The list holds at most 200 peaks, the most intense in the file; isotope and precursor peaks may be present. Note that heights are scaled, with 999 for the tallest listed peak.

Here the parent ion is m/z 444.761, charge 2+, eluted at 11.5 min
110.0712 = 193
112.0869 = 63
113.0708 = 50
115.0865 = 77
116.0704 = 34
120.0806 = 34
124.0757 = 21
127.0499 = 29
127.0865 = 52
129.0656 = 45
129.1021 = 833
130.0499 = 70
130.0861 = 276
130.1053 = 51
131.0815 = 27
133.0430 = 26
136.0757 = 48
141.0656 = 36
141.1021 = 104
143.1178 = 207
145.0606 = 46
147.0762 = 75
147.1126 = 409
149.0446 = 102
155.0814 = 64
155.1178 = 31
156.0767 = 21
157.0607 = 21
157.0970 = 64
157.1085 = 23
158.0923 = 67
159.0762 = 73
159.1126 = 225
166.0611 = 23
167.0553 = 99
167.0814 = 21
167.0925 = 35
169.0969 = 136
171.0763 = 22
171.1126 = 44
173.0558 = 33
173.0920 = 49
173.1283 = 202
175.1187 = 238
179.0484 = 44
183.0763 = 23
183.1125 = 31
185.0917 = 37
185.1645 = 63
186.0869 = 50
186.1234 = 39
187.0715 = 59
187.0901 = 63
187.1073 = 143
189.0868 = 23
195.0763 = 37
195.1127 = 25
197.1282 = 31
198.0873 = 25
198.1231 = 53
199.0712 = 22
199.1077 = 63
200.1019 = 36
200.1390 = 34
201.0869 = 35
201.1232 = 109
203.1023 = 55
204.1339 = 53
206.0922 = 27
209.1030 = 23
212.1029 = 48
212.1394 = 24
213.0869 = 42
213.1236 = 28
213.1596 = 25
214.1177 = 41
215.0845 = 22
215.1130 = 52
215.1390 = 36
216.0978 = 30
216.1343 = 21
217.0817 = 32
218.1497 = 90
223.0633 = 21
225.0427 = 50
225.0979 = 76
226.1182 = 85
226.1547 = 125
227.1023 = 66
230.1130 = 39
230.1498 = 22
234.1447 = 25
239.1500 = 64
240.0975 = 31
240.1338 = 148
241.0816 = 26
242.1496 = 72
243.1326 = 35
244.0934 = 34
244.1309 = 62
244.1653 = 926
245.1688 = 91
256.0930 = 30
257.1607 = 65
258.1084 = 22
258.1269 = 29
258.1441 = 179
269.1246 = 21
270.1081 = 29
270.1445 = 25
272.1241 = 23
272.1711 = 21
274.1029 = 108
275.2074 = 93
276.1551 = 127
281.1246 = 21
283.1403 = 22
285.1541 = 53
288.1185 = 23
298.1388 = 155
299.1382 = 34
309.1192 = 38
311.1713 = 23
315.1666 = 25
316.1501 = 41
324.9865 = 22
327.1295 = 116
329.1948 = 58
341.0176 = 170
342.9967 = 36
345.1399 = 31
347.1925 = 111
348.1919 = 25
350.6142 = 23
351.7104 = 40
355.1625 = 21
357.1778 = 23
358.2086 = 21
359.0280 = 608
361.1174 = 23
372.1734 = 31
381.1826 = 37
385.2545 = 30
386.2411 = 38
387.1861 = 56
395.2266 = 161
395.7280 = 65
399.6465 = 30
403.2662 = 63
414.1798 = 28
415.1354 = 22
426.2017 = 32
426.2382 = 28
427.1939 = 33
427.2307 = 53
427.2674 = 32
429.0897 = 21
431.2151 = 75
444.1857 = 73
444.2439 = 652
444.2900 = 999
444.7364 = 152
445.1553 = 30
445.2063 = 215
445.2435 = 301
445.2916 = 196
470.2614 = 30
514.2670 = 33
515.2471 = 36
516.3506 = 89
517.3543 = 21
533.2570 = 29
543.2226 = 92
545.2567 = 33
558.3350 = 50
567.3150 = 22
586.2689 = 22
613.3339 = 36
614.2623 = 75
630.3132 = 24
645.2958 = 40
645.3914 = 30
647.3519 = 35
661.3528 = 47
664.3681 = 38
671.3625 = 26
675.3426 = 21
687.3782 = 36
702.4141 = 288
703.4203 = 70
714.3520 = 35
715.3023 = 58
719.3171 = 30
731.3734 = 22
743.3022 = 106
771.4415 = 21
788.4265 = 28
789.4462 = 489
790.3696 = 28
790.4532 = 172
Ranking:
1. VSGEIQKK (confidence 99%)
Monoisotopic mass: 887.5076 Da; Matched intensity: 25%; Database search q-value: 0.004; Protein match: 14 kDa phosphohistidine phosphatase (PHPT1, Q32PA4); Organism: Bos taurus; Observed mass: 887.507 Da
What each peak is:
129.1021 y1-18
130.0861 y1-17
130.1053 y1-18 isotope
147.1126 y1
159.1126 a2
169.0969 b2-18
187.1073 b2
216.1343 a3
226.1182 b3-18
244.1309 b3
256.0930 int. SGE-18
274.1029 int. SGE
275.2074 y2
351.7104 y6^2
355.1625 b4-18
385.2545 y3-18
386.2411 y3-17
387.1861 int. SGEI
395.2266 y7^2
395.7280 y7^2 isotope
403.2662 y3
516.3506 y4
517.3543 y4 isotope
645.3914 y5
702.4141 y6
703.4203 y6 isotope
771.4415 y7-18
789.4462 y7
790.4532 y7 isotope

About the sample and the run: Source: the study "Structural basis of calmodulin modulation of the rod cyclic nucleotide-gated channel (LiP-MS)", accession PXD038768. Sample origin: Bos taurus. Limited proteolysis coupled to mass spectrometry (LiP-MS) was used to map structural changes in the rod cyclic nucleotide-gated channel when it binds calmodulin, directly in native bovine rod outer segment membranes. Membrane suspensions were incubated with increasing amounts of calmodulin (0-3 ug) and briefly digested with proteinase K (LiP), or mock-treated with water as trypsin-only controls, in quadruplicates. Conditions of this sample: material: rod outer segment membranes. Proteins were subjected to digestion with trypsin. Instrument = Orbitrap Exploris 480; fragmentation = HCD.